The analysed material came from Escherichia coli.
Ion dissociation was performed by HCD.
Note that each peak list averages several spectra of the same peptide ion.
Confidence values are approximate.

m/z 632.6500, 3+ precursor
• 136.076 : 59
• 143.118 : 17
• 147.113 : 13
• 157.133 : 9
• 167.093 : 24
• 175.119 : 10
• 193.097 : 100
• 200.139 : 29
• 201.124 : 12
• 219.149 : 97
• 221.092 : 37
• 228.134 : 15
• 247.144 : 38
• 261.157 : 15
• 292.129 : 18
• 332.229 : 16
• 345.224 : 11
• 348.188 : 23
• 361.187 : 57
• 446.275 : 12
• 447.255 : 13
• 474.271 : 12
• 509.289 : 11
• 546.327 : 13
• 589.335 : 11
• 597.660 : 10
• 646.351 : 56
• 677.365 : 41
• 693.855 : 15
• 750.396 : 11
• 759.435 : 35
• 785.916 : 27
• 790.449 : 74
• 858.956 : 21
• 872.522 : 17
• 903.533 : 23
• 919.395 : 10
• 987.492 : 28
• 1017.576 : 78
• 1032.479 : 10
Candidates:
- GYALAAM[+57.0215]C[+57.0215]EILGGALSGGK, probability 90%
- GYALAAMC[+57.0215]E[+57.0215]ILGGALSGGK, probability 10%
Same sequence; the site is what is uncertain.
Mods: carbamidomethylation on M7 and carbamidomethylation on C8; Share of listed intensity explained: 35%; Protein match: Hydroxycarboxylate dehydrogenase B (hcxB, P30178); Residues: 236-254; Protein's organism: Escherichia coli; Order not shown by the fragments: G1-Y2, L4-E9, G13-L15
Peak identities (best match): imm(Y) (136.076), y1 (147.113), a2 (193.097), b2 (221.092), LGG internal (228.134), y3 (261.157), b3 (292.129), y4 (348.188), y7 (589.335), y8 (646.351), y9 (759.435), y10 (872.522)